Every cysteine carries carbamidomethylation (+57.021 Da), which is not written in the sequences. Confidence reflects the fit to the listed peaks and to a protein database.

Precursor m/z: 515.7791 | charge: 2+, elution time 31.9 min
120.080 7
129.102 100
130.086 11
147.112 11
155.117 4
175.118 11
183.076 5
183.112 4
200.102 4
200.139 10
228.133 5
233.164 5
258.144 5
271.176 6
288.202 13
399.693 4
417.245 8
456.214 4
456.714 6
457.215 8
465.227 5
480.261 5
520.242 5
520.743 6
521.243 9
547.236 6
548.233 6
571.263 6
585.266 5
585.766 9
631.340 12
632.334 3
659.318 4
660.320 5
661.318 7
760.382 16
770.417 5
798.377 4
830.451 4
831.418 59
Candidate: AKAEVDELR
Probability: 99%
Close rivals: none in contention
Chemical formula: C43H75N13O16
Monoisotopic mass: 1029.5455 Da
Error: -1.8 ppm
Backbone bonds with an ion: 7 of 8
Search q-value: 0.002
Order taken from the database: V5-D6
Identified fragments: 831.42 = y7, 760.38 = y6, 288.20 = y2, 631.34 = y5, 175.12 = y1, 200.14 = b2, 417.25 = y3, 271.18 = b3, 480.26 = y8++, 183.11 = b2-NH3

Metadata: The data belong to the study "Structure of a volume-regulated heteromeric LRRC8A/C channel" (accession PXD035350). Species in the dataset: Homo sapiens and Mus musculus. The enzyme used for digestion was trypsin. Which instrument? Orbitrap Exploris 480.